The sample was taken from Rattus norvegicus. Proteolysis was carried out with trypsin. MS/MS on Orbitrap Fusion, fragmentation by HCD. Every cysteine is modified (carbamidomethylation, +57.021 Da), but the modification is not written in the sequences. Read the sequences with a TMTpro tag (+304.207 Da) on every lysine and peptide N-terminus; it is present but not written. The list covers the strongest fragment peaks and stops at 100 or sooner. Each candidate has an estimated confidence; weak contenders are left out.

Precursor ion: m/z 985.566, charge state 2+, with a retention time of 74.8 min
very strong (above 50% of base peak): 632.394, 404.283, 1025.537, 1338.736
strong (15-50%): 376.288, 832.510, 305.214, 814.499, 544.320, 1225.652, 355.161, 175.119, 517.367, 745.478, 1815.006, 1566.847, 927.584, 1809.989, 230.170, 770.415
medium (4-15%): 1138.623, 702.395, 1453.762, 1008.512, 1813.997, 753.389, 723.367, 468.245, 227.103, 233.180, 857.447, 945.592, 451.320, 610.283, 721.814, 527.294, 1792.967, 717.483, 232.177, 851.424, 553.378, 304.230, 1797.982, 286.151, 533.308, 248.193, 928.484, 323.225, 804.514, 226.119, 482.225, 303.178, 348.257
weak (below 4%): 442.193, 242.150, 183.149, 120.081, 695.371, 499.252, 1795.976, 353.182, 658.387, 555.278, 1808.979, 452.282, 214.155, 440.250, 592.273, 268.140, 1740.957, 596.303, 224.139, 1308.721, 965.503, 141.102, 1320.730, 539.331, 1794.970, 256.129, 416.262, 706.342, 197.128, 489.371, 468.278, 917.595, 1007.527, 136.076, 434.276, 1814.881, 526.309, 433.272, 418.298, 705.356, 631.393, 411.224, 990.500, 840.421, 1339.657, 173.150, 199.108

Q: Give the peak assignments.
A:
m/z 175.12: y1
m/z 303.18: y2
m/z 416.26: y3
m/z 544.32: y4
m/z 770.42: y6
m/z 857.45: y7
m/z 928.48: y8
m/z 1025.54: y9
m/z 1138.62: y10
m/z 1225.65: y11
m/z 1338.74: y12
m/z 1453.76: y13
m/z 1566.85: y14
m/z 404.28: b1
m/z 517.37: b2
m/z 632.39: b3
m/z 745.48: b4
m/z 832.51: b5
m/z 945.59: b6
m/z 286.15: y2-NH3
m/z 526.31: y4-H2O
m/z 527.29: y4-NH3
m/z 753.39: y6-NH3
m/z 840.42: y7-NH3
m/z 1007.53: y9-H2O
m/z 1008.51: y9-NH3
m/z 1320.73: y12-H2O
m/z 814.50: b5-H2O
m/z 927.58: b6-H2O
m/z 376.29: a1
m/z 489.37: a2
m/z 717.48: a4
m/z 804.51: a5
m/z 917.60: a6
m/z 199.11: internal PE-CO
m/z 214.16: internal QI-CO
m/z 227.10: internal PE
m/z 242.15: internal QI
m/z 256.13: internal PAS
m/z 353.18: internal PASP
m/z 355.16: internal PEQ
m/z 442.19: internal SPEQ
m/z 468.25: internal PEQI
m/z 482.23: internal PASPE
m/z 499.25: internal EQIQ
m/z 596.30: internal PEQIQ
m/z 610.28: internal PASPEQ
m/z 305.21: cleaved tag

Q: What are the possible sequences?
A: VLDISIPASPEQIQR - 0.99

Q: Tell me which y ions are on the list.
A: y1, y2, y3, y4, y6, y7, y8, y9, y10, y11, y12, y13 and y14.

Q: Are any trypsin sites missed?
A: None were missed.

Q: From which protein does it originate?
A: Laminin subunit beta-2 (Lamb2, P15800), residues 1543 to 1557.